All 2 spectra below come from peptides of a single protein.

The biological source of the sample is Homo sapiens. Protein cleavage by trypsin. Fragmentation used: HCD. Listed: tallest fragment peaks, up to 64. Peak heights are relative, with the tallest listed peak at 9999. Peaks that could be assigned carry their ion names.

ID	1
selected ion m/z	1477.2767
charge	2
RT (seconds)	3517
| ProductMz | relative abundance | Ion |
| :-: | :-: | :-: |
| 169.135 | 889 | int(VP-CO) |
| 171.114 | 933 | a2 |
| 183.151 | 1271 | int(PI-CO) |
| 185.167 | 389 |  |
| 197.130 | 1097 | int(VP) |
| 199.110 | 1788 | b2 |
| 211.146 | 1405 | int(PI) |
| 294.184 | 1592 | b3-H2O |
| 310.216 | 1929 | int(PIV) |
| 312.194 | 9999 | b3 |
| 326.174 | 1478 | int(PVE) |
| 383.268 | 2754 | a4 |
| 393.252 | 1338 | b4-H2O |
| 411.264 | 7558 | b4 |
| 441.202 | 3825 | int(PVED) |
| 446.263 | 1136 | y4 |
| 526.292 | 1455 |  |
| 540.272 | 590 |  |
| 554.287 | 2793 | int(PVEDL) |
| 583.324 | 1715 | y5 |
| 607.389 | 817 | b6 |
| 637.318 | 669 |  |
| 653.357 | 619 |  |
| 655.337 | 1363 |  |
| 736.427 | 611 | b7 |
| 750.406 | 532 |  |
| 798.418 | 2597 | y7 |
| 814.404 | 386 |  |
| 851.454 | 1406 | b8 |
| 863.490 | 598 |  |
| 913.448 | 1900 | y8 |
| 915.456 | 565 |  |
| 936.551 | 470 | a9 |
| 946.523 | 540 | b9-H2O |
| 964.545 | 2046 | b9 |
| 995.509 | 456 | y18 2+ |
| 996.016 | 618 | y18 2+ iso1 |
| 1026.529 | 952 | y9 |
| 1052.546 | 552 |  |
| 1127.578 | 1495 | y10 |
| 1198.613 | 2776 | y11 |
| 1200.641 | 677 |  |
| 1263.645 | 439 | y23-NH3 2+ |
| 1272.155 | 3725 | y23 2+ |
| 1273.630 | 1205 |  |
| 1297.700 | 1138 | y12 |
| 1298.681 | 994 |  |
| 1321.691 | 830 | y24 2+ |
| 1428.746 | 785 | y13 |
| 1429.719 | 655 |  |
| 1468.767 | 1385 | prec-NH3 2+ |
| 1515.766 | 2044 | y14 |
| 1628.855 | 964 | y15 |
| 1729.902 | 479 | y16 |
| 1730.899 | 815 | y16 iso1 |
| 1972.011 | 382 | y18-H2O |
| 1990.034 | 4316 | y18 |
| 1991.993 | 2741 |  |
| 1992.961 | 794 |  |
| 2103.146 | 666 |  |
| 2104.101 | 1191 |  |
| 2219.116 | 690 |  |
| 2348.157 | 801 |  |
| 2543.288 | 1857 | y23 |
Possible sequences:
* TPIVPVEDLPYTLSMVATIDSQHGIEK - 99%

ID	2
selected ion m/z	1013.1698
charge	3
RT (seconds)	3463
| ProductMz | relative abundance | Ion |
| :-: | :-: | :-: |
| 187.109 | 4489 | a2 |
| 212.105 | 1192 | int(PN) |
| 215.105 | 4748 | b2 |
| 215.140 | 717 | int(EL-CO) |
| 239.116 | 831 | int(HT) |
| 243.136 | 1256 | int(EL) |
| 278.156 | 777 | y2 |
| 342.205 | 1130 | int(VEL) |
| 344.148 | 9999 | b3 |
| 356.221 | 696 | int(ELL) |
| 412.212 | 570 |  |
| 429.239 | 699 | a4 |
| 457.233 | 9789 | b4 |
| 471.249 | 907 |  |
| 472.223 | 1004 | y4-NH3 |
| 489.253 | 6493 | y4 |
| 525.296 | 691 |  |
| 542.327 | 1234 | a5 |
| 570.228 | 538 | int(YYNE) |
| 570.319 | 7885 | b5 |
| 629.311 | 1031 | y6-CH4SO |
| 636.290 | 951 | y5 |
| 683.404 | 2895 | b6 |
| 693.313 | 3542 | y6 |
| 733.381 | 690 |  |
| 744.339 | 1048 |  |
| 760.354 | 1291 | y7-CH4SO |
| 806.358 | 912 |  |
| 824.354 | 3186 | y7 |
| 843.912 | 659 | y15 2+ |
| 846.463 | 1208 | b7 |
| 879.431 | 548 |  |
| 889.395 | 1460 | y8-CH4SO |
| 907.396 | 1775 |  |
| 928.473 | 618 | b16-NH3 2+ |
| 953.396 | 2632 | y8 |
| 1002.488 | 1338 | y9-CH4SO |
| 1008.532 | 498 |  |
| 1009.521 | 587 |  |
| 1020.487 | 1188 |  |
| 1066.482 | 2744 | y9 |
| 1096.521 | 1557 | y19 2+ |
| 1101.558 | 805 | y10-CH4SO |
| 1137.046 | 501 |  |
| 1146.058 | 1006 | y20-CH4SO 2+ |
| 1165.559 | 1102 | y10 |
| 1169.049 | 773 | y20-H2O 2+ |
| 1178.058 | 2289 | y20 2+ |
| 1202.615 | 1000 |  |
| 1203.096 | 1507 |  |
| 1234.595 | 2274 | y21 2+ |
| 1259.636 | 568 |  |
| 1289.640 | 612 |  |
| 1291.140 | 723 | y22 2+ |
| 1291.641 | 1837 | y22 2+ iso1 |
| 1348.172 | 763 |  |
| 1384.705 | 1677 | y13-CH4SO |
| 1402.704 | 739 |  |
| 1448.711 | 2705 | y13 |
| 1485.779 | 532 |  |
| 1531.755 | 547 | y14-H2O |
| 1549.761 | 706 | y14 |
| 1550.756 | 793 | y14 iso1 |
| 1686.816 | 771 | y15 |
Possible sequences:
* DVELLIYYNEVHTPSVVLEMGM[+15.9949]PNMK - 99%

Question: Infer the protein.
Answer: von Willebrand factor A domain-containing protein 5A (VWA5A, O00534).

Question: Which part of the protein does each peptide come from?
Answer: TPIVPVEDLPYTLSMVATIDSQHGIEK (168-194), DVELLIYYNEVHTPSVVLEMGMPNMK (227-252).

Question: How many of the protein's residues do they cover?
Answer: Coverage 7% (53/786 residues).